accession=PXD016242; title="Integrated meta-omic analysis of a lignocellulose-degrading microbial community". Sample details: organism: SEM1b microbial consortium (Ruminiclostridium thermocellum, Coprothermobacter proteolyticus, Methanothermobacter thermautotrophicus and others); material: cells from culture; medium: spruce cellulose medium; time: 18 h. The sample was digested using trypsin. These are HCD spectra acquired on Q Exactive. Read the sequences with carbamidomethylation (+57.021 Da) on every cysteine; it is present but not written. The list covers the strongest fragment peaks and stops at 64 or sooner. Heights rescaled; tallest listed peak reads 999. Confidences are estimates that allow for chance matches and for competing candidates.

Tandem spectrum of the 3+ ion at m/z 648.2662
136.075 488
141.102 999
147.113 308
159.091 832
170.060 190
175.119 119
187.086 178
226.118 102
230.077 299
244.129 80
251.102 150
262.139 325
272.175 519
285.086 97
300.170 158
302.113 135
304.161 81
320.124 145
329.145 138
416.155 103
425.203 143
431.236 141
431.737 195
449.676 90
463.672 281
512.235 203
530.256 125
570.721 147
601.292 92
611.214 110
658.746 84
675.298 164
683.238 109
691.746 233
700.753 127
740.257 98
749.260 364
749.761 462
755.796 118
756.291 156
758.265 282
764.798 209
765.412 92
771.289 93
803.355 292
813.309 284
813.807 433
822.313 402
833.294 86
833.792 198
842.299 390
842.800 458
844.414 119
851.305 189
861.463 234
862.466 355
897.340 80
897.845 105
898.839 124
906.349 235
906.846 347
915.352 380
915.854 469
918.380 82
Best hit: IWDNVMEVDGAYSYDK and a calcium ion in place of two protons (+37.947 Da), position not fixed by the fragments - 90%
Protein: Extracellular solute-binding protein family 1 (Cthe_1020, A3DE73)
Location: 423-438
Peaks accounted for: 147.113 = y1, 262.139 = y2, 425.203 = y3, 512.235 = y4, 675.298 = y5, 803.355 = y7, 918.380 = y8, 764.798 = y13 2+, 822.313 = y14 2+, 915.352 = y15 2+, 300.170 = b2, 244.129 = y2-H2O, 329.145 = y5-H2O 2+, 755.796 = y13-H2O 2+, 756.291 = y13-NH3 2+, 813.309 = y14-H2O 2+, 813.807 = y14-NH3 2+, 906.349 = y15-H2O 2+, 906.846 = y15-NH3 2+, 272.175 = a2, 230.077 = int(DN), 251.102 = int(YS), 302.113 = int(WD), 416.155 = int(WDN), 136.075 = Imm-Y, 159.091 = Imm-W, 915.854 = y15 2+ isotope